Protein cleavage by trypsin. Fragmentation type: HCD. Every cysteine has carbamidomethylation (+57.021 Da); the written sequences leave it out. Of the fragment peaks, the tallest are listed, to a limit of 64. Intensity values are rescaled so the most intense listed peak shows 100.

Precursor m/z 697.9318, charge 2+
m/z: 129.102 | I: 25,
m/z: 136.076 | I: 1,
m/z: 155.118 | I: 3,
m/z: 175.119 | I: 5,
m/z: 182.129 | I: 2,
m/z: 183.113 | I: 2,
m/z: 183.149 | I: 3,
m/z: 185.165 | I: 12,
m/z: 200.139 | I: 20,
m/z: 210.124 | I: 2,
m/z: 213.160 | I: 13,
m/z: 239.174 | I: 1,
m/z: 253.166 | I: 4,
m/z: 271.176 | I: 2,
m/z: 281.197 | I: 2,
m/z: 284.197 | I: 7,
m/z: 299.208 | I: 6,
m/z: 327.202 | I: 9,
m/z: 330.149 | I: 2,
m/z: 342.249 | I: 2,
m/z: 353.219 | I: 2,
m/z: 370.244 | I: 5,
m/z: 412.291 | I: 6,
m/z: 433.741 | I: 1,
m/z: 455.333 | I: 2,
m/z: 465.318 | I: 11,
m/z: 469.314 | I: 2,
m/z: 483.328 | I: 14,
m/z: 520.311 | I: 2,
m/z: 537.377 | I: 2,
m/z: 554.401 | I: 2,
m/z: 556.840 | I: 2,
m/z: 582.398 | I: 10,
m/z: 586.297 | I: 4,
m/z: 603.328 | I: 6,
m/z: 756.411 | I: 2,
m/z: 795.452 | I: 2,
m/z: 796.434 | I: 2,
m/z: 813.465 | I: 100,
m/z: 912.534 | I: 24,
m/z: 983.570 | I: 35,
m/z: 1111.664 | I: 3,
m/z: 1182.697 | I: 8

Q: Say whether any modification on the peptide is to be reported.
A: No, there is none to report.

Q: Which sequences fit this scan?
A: LVAKAVPLPMTVR
Probability: 99%
Alternatives: none close

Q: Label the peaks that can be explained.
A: 175.119: y1, 185.165: a2, 200.139: AK internal, 213.160: b2, 271.176: AKA internal, 284.197: b3, 299.208: VAK internal, 330.149: PMT internal, 370.244: VAKA internal, 412.291: b4, 455.333: a5, 465.318: b5-H2O, 483.328: b5, 554.401: a6, 582.398: b6, 586.297: y5-NH3, 603.328: y5, 795.452: y7-H2O, 796.434: y7-NH3, 813.465: y7, 912.534: y8, 983.570: y9, 1111.664: y10, 1182.697: y11

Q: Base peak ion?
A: It is y7 at m/z 813.465: the last 7 residues (PLPMTVR), charge 1+.

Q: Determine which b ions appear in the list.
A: b2, b3, b4, b5 and b6.

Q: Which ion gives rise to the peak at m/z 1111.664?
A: Ion: y10. m/z: 1111.664. Corresponds to the last 10 residues (KAVPLPMTVR), charge 1+.

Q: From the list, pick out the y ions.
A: y1, y5, y7, y8, y9, y10 and y11.